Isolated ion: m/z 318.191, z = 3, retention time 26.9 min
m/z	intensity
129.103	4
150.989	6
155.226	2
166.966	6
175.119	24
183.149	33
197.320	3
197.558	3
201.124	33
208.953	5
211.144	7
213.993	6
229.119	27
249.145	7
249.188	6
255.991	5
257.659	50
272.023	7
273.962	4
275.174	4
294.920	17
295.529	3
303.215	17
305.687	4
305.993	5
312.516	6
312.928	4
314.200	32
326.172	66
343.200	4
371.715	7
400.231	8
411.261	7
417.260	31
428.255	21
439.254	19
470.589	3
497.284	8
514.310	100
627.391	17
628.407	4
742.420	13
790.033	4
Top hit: PLDLPNKR
P(correct): 0.99
Calculated mass: 951.5502 Da | Explained intensity: 84% | Bonds covered: 7 of 7 | From protein: Sentrin-specific protease 8 (SENP8, Q96LD8) | Protein's organism: Homo sapiens | Precursor neutral mass: 951.551 Da
Fragment ions: y1 175.119 | a2 183.149 | internal-LD-CO 201.124 | b2 211.144 | internal-LD 229.119 | y4-NH3++ 249.145 | y4++ 257.659 | y2 303.215 | y5-NH3++ 305.687 | prec-NH3+++ 312.516 | y5++ 314.200 | b3 326.172 | y6++ 371.715 | y3-NH3 400.231 | a4 411.261 | y3 417.260 | y7++ 428.255 | b4 439.254 | y4-NH3 497.284 | y4 514.310 | y5 627.391 | y6 742.420

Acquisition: The sample was sourced from Homo sapiens. MS/MS fragmentation: HCD.